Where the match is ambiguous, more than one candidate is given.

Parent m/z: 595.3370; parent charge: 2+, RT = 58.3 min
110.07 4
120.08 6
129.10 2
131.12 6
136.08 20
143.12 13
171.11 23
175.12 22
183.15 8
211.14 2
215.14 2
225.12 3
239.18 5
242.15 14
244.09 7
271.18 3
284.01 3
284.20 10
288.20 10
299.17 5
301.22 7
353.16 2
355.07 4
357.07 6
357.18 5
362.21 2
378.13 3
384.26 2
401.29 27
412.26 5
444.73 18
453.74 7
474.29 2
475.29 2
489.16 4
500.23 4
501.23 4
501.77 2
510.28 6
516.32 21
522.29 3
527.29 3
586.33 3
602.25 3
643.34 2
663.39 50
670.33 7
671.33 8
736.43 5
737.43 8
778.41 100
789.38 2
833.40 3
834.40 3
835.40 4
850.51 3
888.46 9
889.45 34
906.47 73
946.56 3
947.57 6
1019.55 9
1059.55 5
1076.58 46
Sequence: LGLQDFDLLR, weak, 50%; else LGLQDFDLIR, weak, 50%
These differ only by I and L, which have the same mass.
Measured neutral mass: 1188.659 Da
Peak identities (first sequence): 120.08 Imm-F, 143.12 a2, 171.11 b2, 175.12 y1, 242.15 int(LQ), 244.09 int(QD), 271.18 y2-NH3, 284.20 b3, 288.20 y2, 299.17 int(GLQ), 357.18 int(LQD), 378.13 int(DFD), 384.26 y3-NH3, 401.29 y3, 412.26 b4, 444.73 y7-H2O++, 453.74 y7++, 501.77 y8-NH3++, 510.28 y8++, 516.32 y4, 527.29 b5, 586.33 parent-H2O++, 663.39 y5, 778.41 y6, 789.38 b7, 888.46 y7-H2O, 889.45 y7-NH3, 906.47 y7, 1019.55 y8, 1059.55 y9-NH3, 1076.58 y9

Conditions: The sample was prepared from Homo sapiens. The fragmentation method was HCD.